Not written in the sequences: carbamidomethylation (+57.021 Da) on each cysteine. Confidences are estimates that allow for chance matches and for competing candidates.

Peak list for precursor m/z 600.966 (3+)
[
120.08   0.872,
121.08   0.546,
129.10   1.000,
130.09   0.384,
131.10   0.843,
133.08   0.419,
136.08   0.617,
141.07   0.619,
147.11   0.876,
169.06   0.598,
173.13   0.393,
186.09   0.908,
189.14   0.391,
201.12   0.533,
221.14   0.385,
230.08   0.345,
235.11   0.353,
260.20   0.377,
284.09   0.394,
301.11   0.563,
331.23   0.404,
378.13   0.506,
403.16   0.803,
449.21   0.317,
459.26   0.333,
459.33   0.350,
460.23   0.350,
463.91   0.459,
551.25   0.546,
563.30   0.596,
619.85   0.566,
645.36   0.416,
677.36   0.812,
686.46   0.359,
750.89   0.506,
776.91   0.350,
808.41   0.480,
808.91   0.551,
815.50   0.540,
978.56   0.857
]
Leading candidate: ANDFDLM[Oxidation]YEQVKALK (very strong, 99%)
PTMs: oxidation on M7; Share of listed intensity explained: 64%; Bonds covered: 12 of 14; Stretches of unproven order: A1-N2, Q10-V11
Fragment annotation:
147.11 → y1
260.20 → y2
331.23 → y3
459.33 → y4
686.46 → y6
815.50 → y7
978.56 → y8
563.30 → y9^2
619.85 → y10^2
677.36 → y11^2
750.89 → y12^2
808.41 → y13^2
186.09 → b2
301.11 → b3
129.10 → y1-18
130.09 → y1-17
645.36 → y11-64^2
169.06 → b2-17
284.09 → b3-17
230.08 → internal ND
378.13 → internal DFD
120.08 → immonium F
136.08 → immonium Y
808.91 → y13^2 isotope

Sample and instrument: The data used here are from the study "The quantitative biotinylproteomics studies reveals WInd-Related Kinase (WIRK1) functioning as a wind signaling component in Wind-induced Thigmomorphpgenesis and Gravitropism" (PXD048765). The sample was sourced from Arabidopsis thaliana. Arabidopsis transgenic plants expressing TurboID alone or fused to MKK1 or MKK2 were grown with biotin and estradiol, given a short wind treatment, and analysed by proximity-labeling biotinylproteomics with 15N/14N metabolic labeling. The aim was to find proteins near MKK1 and MKK2 in wind force signaling. Recorded for this sample: material: aerial parts; treatment: wind 4 m/s for 5 min; genotype: MKK1-TurboID transgenic. Instrument = Orbitrap Fusion Lumos.